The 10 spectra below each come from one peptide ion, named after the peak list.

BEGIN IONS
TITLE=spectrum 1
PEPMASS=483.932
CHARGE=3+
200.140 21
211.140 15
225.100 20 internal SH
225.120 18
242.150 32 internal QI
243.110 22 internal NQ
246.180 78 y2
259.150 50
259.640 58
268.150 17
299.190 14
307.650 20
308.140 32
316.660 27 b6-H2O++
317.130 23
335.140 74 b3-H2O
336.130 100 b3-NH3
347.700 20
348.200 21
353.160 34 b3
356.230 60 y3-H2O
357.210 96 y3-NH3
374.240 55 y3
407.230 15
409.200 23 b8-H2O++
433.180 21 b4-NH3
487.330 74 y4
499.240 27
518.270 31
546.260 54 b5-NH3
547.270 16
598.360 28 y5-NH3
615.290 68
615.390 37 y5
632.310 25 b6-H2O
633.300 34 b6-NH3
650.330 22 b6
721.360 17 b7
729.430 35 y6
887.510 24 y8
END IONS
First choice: QSHPLSANQIQVK
Estimated probability: 99%
Close rivals: -
Elemental formula: C62H104N20O20 | Specificity: one end was not made by the enzyme | Order not fixed by the main ion series: Q1-H3, P4-L5, V12-K13

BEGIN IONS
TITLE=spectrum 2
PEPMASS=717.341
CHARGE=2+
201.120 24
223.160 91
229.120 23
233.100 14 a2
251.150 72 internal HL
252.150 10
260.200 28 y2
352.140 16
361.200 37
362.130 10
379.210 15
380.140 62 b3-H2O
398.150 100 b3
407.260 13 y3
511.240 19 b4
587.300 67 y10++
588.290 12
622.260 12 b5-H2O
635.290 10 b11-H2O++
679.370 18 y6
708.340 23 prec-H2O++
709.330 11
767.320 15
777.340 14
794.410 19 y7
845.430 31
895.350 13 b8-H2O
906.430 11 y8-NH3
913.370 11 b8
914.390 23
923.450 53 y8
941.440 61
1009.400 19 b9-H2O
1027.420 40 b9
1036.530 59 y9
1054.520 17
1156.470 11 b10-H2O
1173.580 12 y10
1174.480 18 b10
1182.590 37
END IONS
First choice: EMHLEDSANFIK
Estimated probability: 99%
Close rivals: -
Elemental formula: C62H96N16O21S | Specificity: one end was not made by the enzyme | Order not fixed by the main ion series: E1-M2, S7-A8, I11-K12

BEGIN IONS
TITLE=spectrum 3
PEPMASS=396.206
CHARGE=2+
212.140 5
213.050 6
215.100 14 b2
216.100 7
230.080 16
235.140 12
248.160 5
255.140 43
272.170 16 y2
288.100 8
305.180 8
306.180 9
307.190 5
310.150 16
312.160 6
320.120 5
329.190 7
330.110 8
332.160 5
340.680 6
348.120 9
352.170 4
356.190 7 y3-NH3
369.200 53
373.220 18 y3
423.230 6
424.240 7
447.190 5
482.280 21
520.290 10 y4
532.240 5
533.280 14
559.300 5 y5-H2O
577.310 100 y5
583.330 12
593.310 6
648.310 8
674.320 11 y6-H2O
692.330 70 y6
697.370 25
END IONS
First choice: VDGFTPR
Estimated probability: 99%
Close rivals: -
Elemental formula: C35H54N10O11 | Protein match: Carbamoyl-phosphate synthase [ammonia], mitochondrial (Cps1, P07756) | Specificity: one end was not made by the enzyme | Order not fixed by the main ion series: P6-R7

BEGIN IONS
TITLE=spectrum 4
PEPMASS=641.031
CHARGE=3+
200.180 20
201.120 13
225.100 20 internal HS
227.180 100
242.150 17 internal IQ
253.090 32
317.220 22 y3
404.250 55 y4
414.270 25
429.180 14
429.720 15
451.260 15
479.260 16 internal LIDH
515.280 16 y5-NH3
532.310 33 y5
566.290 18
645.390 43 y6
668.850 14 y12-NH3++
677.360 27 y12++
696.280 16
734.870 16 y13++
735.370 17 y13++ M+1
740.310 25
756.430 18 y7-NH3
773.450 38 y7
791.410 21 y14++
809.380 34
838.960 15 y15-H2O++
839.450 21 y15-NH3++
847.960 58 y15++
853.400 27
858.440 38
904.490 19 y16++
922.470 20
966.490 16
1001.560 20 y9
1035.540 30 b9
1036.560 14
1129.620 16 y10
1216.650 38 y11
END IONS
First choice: ILLIDHSQDIQLQSGLK
Estimated probability: 99%
Close rivals: -
Elemental formula: C85H145N23O27 | Protein match: Microsomal triglyceride transfer protein large subunit (Mttp, D4A1W8) | Specificity: one end was not made by the enzyme | Order not fixed by the main ion series: G15-K17

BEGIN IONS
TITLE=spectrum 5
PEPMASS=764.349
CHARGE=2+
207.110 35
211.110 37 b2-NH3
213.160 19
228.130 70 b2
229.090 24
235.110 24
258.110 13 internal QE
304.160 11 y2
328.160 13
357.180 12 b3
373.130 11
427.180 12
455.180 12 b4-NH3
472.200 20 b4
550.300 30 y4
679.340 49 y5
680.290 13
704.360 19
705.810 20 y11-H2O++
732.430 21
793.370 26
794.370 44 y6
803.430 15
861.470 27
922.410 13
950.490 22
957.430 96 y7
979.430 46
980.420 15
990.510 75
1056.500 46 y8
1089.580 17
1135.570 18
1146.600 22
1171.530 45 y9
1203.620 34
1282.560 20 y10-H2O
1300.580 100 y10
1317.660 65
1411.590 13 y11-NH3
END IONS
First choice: VQEDVYDEFVER
Estimated probability: 99%
Close rivals: -
Elemental formula: C67H98N16O25 | Protein match: Aldehyde dehydrogenase, mitochondrial (Aldh2, P11884) | Specificity: one end was not made by the enzyme | Order not fixed by the main ion series: V1-Q2, F9-V10, E11-R12

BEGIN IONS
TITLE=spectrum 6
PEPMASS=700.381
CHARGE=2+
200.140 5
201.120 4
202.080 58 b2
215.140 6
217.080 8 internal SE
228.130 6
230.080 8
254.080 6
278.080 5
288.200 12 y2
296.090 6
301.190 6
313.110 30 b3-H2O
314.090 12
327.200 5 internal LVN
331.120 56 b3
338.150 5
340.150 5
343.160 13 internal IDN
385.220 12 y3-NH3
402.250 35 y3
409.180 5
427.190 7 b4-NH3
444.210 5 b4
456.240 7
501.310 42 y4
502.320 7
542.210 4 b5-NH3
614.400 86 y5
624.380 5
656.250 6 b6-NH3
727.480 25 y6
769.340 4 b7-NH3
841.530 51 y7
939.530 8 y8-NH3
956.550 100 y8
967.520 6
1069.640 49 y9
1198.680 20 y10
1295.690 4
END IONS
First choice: NSEIDNILVNLR
Estimated probability: 99%
Close rivals: -
Elemental formula: C59H102N18O21 | Protein match: Trifunctional enzyme subunit alpha, mitochondrial (Hadha, Q64428) | Specificity: one end was not made by the enzyme | Order not fixed by the main ion series: N1-S2, L11-R12

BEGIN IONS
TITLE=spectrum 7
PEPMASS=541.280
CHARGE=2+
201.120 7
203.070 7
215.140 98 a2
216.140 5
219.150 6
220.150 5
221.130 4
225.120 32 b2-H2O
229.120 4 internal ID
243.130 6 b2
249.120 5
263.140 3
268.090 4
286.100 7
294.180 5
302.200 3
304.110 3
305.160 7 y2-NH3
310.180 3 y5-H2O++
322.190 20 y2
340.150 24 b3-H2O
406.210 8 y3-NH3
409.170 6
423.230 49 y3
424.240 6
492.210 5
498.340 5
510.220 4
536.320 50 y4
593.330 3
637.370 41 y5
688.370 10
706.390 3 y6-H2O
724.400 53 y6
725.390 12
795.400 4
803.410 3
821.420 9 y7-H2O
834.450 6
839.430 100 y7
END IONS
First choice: EIDSTLTFR
Estimated probability: 99%
Close rivals: -
Elemental formula: C47H76N12O17 | Specificity: one end was not made by the enzyme | Order not fixed by the main ion series: E1-I2, F8-R9

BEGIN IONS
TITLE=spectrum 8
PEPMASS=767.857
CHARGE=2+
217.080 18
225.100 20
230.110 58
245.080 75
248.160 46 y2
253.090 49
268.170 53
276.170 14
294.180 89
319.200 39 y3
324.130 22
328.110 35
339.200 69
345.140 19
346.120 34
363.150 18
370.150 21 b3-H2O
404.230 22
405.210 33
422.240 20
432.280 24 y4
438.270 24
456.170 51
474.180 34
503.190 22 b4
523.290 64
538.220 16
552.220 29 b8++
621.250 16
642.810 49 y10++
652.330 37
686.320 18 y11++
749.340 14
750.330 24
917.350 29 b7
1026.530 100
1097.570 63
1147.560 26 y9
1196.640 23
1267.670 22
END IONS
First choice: YSHDYNHWLATK
Estimated probability: 99%
Close rivals: -
Elemental formula: C71H95N19O20 | Protein match: Carbamoyl-phosphate synthase [ammonia], mitochondrial (Cps1, P07756) | Specificity: one end was not made by the enzyme | Order not fixed by the main ion series: Y5-H7, T11-K12

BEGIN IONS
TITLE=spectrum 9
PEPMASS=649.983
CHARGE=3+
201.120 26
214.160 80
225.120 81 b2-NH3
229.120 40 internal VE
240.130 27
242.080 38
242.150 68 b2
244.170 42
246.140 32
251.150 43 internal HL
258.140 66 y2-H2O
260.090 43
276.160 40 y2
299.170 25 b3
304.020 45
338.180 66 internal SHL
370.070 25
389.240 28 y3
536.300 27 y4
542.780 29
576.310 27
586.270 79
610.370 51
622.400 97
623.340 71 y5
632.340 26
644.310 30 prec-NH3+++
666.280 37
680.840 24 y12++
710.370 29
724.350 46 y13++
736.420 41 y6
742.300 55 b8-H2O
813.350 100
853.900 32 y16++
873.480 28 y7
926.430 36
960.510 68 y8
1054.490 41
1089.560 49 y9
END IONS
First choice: QLGSDSGDVESHLSFLEK
Estimated probability: 99%
Close rivals: -
Elemental formula: C83H130N22O32 | Protein match: Apolipoprotein A-IV (Apoa4, P02651) | Specificity: one end was not made by the enzyme | Order not fixed by the main ion series: Q1-L2, S4-D5, G7-V9, E17-K18

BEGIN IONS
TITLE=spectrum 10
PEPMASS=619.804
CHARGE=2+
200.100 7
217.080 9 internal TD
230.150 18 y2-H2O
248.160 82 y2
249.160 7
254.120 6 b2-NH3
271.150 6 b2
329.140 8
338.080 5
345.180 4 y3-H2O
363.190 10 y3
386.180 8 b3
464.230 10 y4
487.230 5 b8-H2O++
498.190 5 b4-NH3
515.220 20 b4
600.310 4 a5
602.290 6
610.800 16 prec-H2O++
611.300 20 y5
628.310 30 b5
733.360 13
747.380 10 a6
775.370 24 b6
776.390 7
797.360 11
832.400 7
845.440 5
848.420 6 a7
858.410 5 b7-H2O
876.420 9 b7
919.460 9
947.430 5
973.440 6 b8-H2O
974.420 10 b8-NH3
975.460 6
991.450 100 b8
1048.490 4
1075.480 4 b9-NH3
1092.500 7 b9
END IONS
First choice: NRDELFTDTK
Estimated probability: 99%
Close rivals: -
Elemental formula: C52H83N15O20 | Protein match: Carnitine O-palmitoyltransferase 2, mitochondrial (Cpt2, P18886) | Specificity: one end was not made by the enzyme | Order not fixed by the main ion series: N1-R2

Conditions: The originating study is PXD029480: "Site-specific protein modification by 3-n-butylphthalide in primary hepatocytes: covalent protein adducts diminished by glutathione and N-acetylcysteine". Material from Rattus norvegicus was analysed. The study compares the hepatotoxicity of 3-n-butylphthalide and its major metabolites in primary human and rat hepatocytes, and maps covalent protein adducts formed by the reactive metabolite 3-OH-NBP. It also tests whether glutathione or N-acetylcysteine reduces these adducts. The single deposited run appears to be a control sample from rat hepatocytes. Proteins were cut into peptides with trypsin. The measurements were made on Q Exactive HF-X.